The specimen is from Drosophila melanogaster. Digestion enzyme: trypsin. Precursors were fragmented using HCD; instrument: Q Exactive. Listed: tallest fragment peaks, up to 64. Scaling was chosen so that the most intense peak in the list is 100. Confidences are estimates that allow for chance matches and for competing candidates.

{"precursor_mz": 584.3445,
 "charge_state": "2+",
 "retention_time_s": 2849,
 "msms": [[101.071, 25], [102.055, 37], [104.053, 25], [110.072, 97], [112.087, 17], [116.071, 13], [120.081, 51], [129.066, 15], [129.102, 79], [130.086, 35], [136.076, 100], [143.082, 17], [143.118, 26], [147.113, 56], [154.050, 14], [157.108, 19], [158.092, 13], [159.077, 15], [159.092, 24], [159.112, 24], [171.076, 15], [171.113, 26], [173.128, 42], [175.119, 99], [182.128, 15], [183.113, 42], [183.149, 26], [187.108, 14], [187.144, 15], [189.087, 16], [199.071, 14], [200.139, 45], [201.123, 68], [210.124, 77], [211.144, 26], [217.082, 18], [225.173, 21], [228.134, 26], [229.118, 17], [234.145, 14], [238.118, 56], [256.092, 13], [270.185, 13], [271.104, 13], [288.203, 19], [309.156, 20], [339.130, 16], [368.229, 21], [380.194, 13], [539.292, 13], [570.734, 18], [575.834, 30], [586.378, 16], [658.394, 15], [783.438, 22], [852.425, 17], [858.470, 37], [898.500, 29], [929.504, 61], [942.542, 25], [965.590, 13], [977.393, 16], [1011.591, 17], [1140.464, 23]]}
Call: RLPTDLSPIR
Match confidence: 90%
Error: -2.3 ppm | Intensity explained: 15% | Precursor neutral mass: 1166.674 Da | Order taken from the database: P3-S7
Ion assignments: 112.09 -> imm R-NH3, 157.11 -> y1-H2O, 158.09 -> y1-NH3, 175.12 -> y1, 288.20 -> y2, 368.23 -> y3-NH3, 575.83 -> p-NH3 2+, 783.44 -> b7, 898.50 -> y8, 1011.59 -> y9